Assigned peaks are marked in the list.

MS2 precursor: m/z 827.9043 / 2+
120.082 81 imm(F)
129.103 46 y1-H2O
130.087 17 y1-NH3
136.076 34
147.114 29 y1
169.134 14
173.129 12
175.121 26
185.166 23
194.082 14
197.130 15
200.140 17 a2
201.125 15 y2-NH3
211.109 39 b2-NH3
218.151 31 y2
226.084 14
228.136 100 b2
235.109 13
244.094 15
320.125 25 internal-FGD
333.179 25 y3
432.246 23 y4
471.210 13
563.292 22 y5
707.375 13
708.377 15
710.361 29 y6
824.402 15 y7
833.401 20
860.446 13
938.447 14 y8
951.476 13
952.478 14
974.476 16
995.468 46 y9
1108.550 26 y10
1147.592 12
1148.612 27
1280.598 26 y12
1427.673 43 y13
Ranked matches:
* VQFGDLGNNFMVDAK (prob. 99%)
Molecular formula: C73H111N19O23S
Error: +7.2 ppm
Bond coverage: 12 of 14
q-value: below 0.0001
Precursor neutral mass: 1653.794 Da
Order not shown by the fragments: V1-Q2, G4-D5

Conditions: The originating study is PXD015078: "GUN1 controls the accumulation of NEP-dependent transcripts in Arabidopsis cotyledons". The analysed material came from Arabidopsis thaliana. Proteolysis: trypsin. Acquisition instrument: Q Exactive.